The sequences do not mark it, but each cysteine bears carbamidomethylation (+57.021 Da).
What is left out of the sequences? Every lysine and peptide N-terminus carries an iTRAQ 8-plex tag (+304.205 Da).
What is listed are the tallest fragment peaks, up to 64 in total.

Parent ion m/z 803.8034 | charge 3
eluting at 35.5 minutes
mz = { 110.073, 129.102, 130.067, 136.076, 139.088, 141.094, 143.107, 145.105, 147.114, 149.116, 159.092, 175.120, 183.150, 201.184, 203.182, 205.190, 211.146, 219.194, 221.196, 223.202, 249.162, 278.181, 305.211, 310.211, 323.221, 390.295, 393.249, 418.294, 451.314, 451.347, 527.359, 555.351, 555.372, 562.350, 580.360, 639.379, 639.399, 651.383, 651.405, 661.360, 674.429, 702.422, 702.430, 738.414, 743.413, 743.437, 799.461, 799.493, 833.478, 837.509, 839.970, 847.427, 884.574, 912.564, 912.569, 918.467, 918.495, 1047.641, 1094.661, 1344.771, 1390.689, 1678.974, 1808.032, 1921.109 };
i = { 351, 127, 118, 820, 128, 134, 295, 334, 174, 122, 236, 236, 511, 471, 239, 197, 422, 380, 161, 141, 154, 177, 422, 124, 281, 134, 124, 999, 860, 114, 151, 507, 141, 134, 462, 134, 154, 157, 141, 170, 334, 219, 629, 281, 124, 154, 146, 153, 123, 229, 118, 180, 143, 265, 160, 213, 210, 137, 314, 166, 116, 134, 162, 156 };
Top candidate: IHFPLVTYSPIVSAEK
How sure: confident
Elemental formula: C100[13C]14H181N25[15N]2O29
Theoretical neutral mass: 2408.3929 Da
Bond coverage: 10 of 15
Protein: Tubulin alpha chain (TUBA5, A0ABI7XHG5)
Organism: Felis catus
Precursor neutral mass: 2408.388 Da
Order taken from the database: V6-S9, P10-I11, V12-S13
Annotated peaks: y1 +K = 451.314; y2 +E = 580.360; y3 +A = 651.405; y5 +VS = 837.509; y7 +PI = 1047.641; b1 +I = 418.294; b2 +H = 555.351; b2 2+ = 278.181; b3 +F = 702.422; b4 +P = 799.461; b5 +L = 912.564; y2-H2O = 562.350; b7-H2O = 1094.661; b9-H2O = 1344.771; a1 = 390.295; a2 = 527.359; a3 = 674.429; int. PLV = 310.211; imm. H = 110.073; imm. Y = 136.076; intact tag = 305.211

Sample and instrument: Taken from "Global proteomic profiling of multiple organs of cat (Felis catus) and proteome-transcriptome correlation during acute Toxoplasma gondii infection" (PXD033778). Sample: Felis catus. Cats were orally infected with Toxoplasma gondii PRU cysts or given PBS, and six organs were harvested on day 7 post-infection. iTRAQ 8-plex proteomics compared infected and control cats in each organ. Recorded for this sample: time: 7 days post-infection. The protease used was trypsin. Acquired on TripleTOF 5600.